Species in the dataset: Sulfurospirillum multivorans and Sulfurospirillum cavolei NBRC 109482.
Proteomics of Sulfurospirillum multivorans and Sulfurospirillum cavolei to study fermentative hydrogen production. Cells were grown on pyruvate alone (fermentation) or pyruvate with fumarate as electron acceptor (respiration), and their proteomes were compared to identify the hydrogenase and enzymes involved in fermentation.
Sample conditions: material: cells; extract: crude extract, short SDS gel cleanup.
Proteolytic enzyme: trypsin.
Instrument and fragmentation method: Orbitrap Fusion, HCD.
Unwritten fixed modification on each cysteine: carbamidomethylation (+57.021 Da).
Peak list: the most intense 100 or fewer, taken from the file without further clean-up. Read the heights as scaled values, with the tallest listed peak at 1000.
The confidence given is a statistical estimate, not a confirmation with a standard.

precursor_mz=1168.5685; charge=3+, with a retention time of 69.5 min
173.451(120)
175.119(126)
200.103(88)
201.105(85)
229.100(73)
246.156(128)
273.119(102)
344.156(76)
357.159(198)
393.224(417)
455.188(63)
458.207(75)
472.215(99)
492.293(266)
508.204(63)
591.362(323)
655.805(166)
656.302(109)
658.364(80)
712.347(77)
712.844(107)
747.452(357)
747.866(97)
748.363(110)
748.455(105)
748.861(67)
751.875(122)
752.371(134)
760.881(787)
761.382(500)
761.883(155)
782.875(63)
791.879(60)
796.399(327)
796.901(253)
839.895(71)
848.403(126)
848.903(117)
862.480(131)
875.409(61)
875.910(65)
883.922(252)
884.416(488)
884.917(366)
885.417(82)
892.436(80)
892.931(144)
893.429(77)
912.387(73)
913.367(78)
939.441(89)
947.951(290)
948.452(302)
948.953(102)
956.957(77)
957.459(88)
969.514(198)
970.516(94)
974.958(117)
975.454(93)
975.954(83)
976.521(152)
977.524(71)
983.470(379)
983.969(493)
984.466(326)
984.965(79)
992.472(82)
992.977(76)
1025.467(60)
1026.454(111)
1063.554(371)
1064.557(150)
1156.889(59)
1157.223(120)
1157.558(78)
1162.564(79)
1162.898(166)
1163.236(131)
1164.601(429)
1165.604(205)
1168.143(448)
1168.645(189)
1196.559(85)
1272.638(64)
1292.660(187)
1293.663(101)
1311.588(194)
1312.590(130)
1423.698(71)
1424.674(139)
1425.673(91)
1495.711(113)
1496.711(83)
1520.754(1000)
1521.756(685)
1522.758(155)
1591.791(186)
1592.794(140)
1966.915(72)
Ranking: {"QPTSESYHLGLDLASNAQAPMQTSNDGVVVFAR": "98%"}
Molecular formula: C150H235N43O52S; Share of listed intensity explained: 86%; Backbone bonds with an ion: 15 of 32; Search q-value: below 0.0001; From protein: Periplasmic peptidase (SMUL_0321, A0AA86DX51); Organism: Sulfurospirillum multivorans; Residues whose order the peaks leave open: Q1-A17, G27-V28
Assignments: 1520.754 is y(14); 760.881 is y(14)²⁺; 1521.756 is y(14) M+1; 761.382 is y(14)²⁺ M+1; 983.969 is b(19)-H2O²⁺ M+1; 884.416 is b(17)-NH3²⁺; 1164.601 is y(11); 393.224 is y(3); 983.470 is b(19)-H2O²⁺; 1063.554 is y(10); 884.917 is b(17)-NH3²⁺ M+1; 747.452 is y(7); 796.399 is y(15)²⁺; 984.466 is b(19)-H2O²⁺ M+2; 591.362 is y(5); 948.452 is b(18)-H2O²⁺ M+1; 947.951 is b(18)-H2O²⁺; 492.293 is y(4); 796.901 is y(15)²⁺ M+1; 883.922 is b(17)-H2O²⁺; 1165.604 is y(11) M+1; 357.159 is int. PMQ; 1311.588 is b(12)-NH3; 1292.660 is y(12); 1591.791 is y(15); 1162.898 is precursor-H2O³⁺ M+1; 655.805 is b(12)-H2O²⁺; 761.883 is y(14)²⁺ M+2; 1522.758 is y(14) M+2; 976.521 is y(9); 1064.557 is y(10) M+1; 892.931 is b(17)²⁺; 1592.794 is y(15) M+1; 1424.674 is b(13)-NH3; 752.371 is y(14)-NH3²⁺; 862.480 is y(8); 1163.236 is precursor-H2O³⁺ M+2; 1312.590 is b(12)-NH3 M+1; 246.156 is y(2); 848.403 is b(16)-H2O²⁺; 175.119 is y(1); 751.875 is y(14)-H2O²⁺; 848.903 is b(16)-H2O²⁺ M+1; 1495.711 is b(14)-NH3; 1026.454 is b(9)-NH3; 748.363 is b(14)-NH3²⁺; 656.302 is b(12)-H2O²⁺ M+1; 712.844 is b(13)-NH3²⁺; 748.455 is y(7) M+1; 948.953 is b(18)-H2O²⁺ M+2; 273.119 is int. ASN; 1293.663 is y(12) M+1; 747.866 is b(14)-H2O²⁺; 1425.673 is b(13)-NH3 M+1; 200.103 is int. AQ; 957.459 is b(18)²⁺ M+1; 1196.559 is b(11)-NH3; 201.105 is int. PM-CO; 1496.711 is b(14)-NH3 M+1; 992.472 is b(19)²⁺; 885.417 is b(17)-NH3²⁺ M+2; 1162.564 is precursor-H2O³⁺; 984.965 is b(19)-H2O²⁺ M+3; 913.367 is b(8)-NH3; 712.347 is y(13)²⁺; 893.429 is b(17)²⁺ M+1; 956.957 is b(18)²⁺; 992.977 is b(19)²⁺ M+1; 344.156 is int. ASNA; 458.207 is int. PMQT; 912.387 is b(8)-H2O; 229.100 is int. PM; 1966.915 is b(19)-NH3; 1423.698 is y(13); 977.524 is y(9) M+1; 748.861 is b(14)-NH3²⁺ M+1; 1025.467 is b(9)-H2O; 791.879 is b(15)-NH3²⁺